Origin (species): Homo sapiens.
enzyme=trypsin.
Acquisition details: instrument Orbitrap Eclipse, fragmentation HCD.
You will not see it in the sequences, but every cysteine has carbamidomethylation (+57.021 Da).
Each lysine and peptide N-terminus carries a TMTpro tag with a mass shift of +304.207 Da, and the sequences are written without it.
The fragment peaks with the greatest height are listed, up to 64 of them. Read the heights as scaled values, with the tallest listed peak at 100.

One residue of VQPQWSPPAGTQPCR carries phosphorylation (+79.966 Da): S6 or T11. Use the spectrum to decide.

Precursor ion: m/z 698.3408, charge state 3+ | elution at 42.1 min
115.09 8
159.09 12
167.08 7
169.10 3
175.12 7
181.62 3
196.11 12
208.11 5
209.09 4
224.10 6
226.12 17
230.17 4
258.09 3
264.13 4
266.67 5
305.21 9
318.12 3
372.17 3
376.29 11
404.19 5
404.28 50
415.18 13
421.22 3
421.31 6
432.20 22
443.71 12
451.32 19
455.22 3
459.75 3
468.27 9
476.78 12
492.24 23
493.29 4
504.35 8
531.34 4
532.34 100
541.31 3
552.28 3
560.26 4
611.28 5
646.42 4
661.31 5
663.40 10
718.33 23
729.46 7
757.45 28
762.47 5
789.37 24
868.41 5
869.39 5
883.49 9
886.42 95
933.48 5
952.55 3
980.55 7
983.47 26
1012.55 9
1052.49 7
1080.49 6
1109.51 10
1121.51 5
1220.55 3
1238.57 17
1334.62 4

The modification is on S6: VQPQWS(ph)PPAGTQPCR. y7 at 789.37, y8 at 886.42 and y9 at 983.47: consistent with S6, not with T11.

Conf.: 0.99
Explained peaks:
mz,ion
532.34,b2
886.42,y8
404.28,b1
757.45,b4
983.47,y9
789.37,y7
492.24,y9++
718.33,y6
432.20,y3
226.12,QP internal
1238.57,y11-H3PO4
415.18,y3-NH3
443.71,y8++
159.09,imm(W)
376.29,a1
305.21,cleaved tag
1012.55,b6-H3PO4
504.35,a2
1052.49,y10-H3PO4
175.12,y1
729.46,a4
661.31,y5
869.39,y8-NH3
868.41,y8-H2O
560.26,y4
455.22,PAGTQ internal
318.12,y2-NH3
258.09,PC internal
169.10,PA internal
552.28,PPAGTQ internal